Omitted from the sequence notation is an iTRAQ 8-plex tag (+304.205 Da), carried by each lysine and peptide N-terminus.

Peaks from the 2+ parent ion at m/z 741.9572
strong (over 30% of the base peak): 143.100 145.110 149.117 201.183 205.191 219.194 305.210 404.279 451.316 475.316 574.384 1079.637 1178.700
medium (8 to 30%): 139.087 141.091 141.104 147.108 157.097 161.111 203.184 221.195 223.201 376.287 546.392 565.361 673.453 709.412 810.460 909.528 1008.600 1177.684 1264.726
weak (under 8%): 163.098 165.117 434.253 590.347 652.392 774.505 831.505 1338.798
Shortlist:
* VAVVTGSNK 0.99
Elemental formula: C51[13C]14H115N17[15N]2O19; Precursor error: -1.9 ppm; Matched intensity: 44%; Precursor neutral mass: 1481.900 Da; Order taken from the database: none
Ion assignments: 451.316: y1+ +K, 565.361: y2+ +N, 652.392: y3+ +S, 709.412: y4+ +G, 810.460: y5+ +T, 909.528: y6+ +V, 1008.600: y7+ +V, 1079.637: y8+ +A, 404.279: b1+ +V, 475.316: b2+ +A, 574.384: b3+ +V, 673.453: b4+ +V, 774.505: b5+ +T, 376.287: a1+, 546.392: a3+, 305.210: whole tag

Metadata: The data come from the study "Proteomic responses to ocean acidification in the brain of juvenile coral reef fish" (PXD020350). In terms of species, the sample is from Acanthochromis polyacanthus. Sample conditions: material: whole brain; time: juvenile, 5 weeks old; extract: protein, tryptic peptides, SCX fractionated; mixed channels: control and elevated CO2 (short-term, long-term, inter-generational) for sensitive and tolerant parental phenotypes. The peptides come from proteins digested with trypsin. Data were collected on Q Exactive HF.